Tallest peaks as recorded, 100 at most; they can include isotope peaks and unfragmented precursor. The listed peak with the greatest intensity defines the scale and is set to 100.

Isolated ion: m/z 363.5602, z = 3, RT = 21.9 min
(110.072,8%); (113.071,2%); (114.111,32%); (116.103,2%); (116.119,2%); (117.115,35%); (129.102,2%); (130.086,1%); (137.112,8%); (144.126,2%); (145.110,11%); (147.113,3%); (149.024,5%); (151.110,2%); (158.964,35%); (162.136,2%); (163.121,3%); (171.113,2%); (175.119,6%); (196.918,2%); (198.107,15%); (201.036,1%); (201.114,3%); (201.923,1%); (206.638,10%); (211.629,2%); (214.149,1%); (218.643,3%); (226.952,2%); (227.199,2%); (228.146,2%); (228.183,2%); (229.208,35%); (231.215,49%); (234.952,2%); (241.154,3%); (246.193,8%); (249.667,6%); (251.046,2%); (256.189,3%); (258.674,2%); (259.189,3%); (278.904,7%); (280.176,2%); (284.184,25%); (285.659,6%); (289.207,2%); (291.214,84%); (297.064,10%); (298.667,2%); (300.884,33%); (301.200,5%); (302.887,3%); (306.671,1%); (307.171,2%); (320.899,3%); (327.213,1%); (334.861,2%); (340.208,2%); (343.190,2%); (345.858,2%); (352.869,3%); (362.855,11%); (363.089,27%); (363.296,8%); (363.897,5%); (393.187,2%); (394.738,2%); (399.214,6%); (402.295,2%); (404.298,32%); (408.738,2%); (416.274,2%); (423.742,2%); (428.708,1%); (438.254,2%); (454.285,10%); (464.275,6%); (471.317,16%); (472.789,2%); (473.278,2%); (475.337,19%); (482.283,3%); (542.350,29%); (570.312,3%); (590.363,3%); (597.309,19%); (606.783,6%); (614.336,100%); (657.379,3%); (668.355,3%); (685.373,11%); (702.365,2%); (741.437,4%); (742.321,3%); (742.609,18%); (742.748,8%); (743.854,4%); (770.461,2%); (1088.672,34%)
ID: (+144.10)-RPTDALK(+144.10) (very strong)
PTMs: an iTRAQ 4-plex tag on the N-terminus and an iTRAQ 4-plex tag on K7
Molecular formula: C42[13C]6H85N13[15N]2O13
Error: -0.5 ppm
Share of listed intensity explained: 45%
Cleavages seen: 5 of 6
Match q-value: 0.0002
Residues whose order the peaks leave open: P2-T3
Peak assignments: 114.111 (tag reporter), 116.103 (tag reporter), 116.119 (tag reporter), 117.115 (tag reporter), 145.110 (cleaved tag), 151.110 (b1^2), 241.154 (b3-H2O^2), 291.214 (y1), 298.667 (b4-H2O^2), 343.190 (b5^2), 394.738 (y6^2), 404.298 (y2), 471.317 (a3), 475.337 (y3), 482.283 (b3-NH3), 590.363 (y4), 597.309 (b4-NH3), 614.336 (b4), 657.379 (a5), 668.355 (b5-NH3), 685.373 (b5), 770.461 (y6-H2O), 1088.672 (prec)

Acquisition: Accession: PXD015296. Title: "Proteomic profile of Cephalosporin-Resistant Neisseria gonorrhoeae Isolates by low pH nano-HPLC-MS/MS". Organism of origin: Neisseria gonorrhoeae. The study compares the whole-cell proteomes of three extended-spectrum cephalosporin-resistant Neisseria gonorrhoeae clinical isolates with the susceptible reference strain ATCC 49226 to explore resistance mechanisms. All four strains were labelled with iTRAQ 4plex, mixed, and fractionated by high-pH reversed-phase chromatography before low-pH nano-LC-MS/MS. Sample details: material: cells; medium: GC agar; time: 20 h growth; extract: whole-cell lysate, tryptic peptides; itraq channels: reference strain ATCC 49226 (114) and three cephalosporin-resistant clinical isolates (115, 116, 117). Cleavage enzyme: trypsin. Acquisition was done on Q Exactive.